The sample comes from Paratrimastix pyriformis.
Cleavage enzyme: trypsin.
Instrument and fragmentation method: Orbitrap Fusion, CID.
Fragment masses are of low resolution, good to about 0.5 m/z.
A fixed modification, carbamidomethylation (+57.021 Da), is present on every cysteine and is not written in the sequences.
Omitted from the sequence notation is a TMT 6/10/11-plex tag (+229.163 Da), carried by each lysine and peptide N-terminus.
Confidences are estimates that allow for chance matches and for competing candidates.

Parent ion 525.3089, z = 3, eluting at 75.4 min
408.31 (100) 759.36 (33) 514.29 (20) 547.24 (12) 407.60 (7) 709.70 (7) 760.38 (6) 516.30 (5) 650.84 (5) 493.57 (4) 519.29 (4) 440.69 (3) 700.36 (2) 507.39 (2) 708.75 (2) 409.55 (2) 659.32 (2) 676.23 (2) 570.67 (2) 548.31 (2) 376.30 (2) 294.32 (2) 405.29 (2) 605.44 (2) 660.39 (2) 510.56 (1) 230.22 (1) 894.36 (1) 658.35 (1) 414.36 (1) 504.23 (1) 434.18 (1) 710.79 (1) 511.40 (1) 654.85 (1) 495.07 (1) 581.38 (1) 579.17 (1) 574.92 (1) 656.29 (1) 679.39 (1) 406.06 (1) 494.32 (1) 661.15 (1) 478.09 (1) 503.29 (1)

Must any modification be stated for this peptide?
No, none.

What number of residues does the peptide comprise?
Number of residues: 9.

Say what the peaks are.
547.24 y(4), 759.36 y(6) +PD, 408.31 b(3)^2 +KID, 514.29 b(5)^2 +PD, 650.84 b(7)^2 +LC, 519.29 parent-H2O^3, 548.31 y(4) iso1, 760.38 y(6) iso1

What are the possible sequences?
KIDPDLCVR
Confidence in the match: 0.98

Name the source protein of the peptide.
Fe-hydrogenase (PAPYR_6388, A0ABQ8UFD4), residues 166 to 174; the same sequence is also encoded elsewhere (other genes: 4).

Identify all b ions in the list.
b3, b5 and b7.

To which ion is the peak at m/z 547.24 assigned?
Peak m/z 547.24 -> y(4): the last 4 residues (LCVR), charge 1+.

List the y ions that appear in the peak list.
y4 and y6.